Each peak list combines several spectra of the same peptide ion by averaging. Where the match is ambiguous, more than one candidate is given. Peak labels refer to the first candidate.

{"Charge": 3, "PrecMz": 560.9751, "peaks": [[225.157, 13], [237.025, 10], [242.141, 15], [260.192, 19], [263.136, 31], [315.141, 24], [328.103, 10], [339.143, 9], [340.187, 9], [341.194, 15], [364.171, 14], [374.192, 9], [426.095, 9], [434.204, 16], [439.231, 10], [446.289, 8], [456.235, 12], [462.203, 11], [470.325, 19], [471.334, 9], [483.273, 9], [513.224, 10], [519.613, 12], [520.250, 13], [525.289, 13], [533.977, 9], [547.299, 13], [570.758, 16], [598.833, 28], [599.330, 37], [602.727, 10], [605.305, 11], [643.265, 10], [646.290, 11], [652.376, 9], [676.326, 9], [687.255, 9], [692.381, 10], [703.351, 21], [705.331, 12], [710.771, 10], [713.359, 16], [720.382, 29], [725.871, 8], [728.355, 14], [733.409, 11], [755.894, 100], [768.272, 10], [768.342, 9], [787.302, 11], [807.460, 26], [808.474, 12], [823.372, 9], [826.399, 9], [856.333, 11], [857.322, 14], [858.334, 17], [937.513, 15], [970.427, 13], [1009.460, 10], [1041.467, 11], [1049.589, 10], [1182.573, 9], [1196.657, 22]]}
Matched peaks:
m/z 242.14: b3
m/z 260.19: y2
m/z 315.14: internal AGW
m/z 340.19: internal EPL
m/z 462.20: internal AGWF
m/z 470.33: y4
m/z 471.33: y4 isotope
m/z 525.29: y9++
m/z 598.83: y10++
m/z 599.33: y10++ isotope
m/z 652.38: y6-H2O
m/z 720.38: y12++
m/z 755.89: y13++
m/z 807.46: y7
m/z 808.47: y7 isotope
m/z 1049.59: y9
m/z 1196.66: y10
Likeliest peptide: AVAGWFLEHAEPLLK
Certainty: 0.99
Alternative assignments: n/a
Modified residues: none; Residues the ladder does not order: A1-V2, G4-W5, L7-E8, H9-E11, P12-L13, L14-K15

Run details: Organism: Zea mays. The peptide ions were fragmented by CID.